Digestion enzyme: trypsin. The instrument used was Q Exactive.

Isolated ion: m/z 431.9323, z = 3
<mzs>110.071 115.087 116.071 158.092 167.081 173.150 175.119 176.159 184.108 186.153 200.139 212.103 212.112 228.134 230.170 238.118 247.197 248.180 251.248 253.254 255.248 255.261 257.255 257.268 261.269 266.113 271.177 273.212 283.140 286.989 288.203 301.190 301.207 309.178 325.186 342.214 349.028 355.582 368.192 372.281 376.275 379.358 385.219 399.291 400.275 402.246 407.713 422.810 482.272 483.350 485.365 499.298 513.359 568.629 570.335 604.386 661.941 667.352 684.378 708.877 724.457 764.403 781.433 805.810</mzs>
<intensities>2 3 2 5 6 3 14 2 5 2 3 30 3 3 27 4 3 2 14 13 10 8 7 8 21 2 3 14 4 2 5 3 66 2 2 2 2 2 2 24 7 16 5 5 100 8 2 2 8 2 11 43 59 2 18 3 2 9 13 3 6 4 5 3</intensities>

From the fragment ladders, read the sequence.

Precursor (3+) at m/z 431.9323: neutral mass 1292.775 Da.

y series, C-terminal residue first, counted from water plus a proton (19.018):
y1 175.119: +156.101 = R
y2 288.203: +113.084 = L/I
y3 402.246: +114.043 = N
y4 499.298: +97.052 = P
y5 570.335: +71.037 = A
y6 684.378: +114.043 = N
y7 781.433: +97.055 = P
From the final y ion to the full peptide (MH+): 512.35 = a stretch of undetermined residues

Take a proton (1.007) as the start and read the b series from the N-terminus:
b1 301.207: +300.200 = A with the terminal +229.16
b2 400.275: +99.068 = V
b3 513.359: +113.084 = L/I
b5 724.457: +211.098 = tentatively N + P, order unknown

The assignment is (+229.16)-AVIPNAPNLR, and calculation gives its mass as 1292.777 Da. The ladders do not distinguish L from I.

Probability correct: 99%
Fragment ions: 175.119 (y1); 288.203 (y2); 402.246 (y3); 499.298 (y4); 570.335 (y5); 684.378 (y6); 781.433 (y7); 301.207 (b1); 400.275 (b2); 513.359 (b3); 724.457 (b5); 158.092 (y1-NH3); 271.177 (y2-NH3); 385.219 (y3-NH3); 482.272 (y4-NH3); 667.352 (y6-NH3); 764.403 (y7-NH3); 273.212 (a1); 372.281 (a2); 485.365 (a3); 184.108 (int PN-CO); 200.139 (int NL-CO); 212.103 (int PN); 228.134 (int NL); 283.140 (int PNA); 325.186 (int IPN); 230.170 (whole tag)